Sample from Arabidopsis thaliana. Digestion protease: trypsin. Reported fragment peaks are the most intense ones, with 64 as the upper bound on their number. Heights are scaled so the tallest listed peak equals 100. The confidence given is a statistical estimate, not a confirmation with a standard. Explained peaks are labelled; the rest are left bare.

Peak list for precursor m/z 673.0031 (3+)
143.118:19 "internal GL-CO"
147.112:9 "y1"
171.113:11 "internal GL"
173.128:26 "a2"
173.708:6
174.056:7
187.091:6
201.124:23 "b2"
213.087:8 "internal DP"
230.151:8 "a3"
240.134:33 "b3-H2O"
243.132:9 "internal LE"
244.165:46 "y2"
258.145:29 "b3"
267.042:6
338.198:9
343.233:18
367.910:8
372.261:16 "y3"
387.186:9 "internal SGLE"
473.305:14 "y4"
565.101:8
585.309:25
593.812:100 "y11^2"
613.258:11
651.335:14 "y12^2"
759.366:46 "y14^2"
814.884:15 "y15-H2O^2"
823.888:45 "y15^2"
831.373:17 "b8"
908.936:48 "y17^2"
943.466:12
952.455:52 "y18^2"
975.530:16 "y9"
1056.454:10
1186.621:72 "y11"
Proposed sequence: LSGLETDDPNGGAW(diox)VTKPK (0.85)
Elemental formula: C87H137N23O32 | Explained intensity: 85% | Residues whose order the peaks leave open: T6-D7, P9-N10, G11-V15